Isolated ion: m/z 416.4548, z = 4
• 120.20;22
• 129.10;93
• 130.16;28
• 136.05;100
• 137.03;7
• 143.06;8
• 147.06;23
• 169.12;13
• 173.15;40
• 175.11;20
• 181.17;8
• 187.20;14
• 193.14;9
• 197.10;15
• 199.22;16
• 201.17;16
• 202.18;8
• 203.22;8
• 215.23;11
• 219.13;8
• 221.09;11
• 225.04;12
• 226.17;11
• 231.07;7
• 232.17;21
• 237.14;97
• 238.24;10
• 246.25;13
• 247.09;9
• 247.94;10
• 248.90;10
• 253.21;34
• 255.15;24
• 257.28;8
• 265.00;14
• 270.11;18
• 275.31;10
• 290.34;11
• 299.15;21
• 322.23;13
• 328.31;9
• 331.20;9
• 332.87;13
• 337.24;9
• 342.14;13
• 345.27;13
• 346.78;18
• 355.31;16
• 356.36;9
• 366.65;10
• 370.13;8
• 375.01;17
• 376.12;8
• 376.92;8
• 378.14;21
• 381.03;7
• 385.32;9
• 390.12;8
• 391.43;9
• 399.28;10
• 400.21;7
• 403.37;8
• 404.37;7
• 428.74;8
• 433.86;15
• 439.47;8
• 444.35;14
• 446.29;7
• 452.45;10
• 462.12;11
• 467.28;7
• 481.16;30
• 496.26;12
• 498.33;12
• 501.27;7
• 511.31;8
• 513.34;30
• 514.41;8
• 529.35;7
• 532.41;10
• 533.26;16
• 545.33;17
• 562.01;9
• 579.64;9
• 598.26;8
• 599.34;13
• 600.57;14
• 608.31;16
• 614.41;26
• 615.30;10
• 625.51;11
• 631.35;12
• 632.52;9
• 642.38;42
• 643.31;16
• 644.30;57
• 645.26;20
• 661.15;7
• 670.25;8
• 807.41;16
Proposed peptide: LRENELTYYCCKK, probability 0.99
Explained intensity: 29%
Cleavages seen: 9 of 12
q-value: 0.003
Peak annotations: 129.10 y1-18; 136.05 imm Y; 147.06 y1; 270.11 b2; 378.14 y3; 399.28 b3; 428.74 b7^2; 481.16 y4; 501.27 b8-18^2; 511.31 y8^2; 513.34 b4; 514.41 b4 13C; 642.38 b5; 644.30 y5; 645.26 y5 13C

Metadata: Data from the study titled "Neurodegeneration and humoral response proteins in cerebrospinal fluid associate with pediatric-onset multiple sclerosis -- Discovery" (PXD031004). The sample was taken from Homo sapiens. Conditions of this sample: material: cerebrospinal fluid; time: first demyelinating attack. Enzymatic digestion was performed using trypsin. Run on Orbitrap Fusion. Fragments were measured at unit resolution, so match them within 0.5 m/z.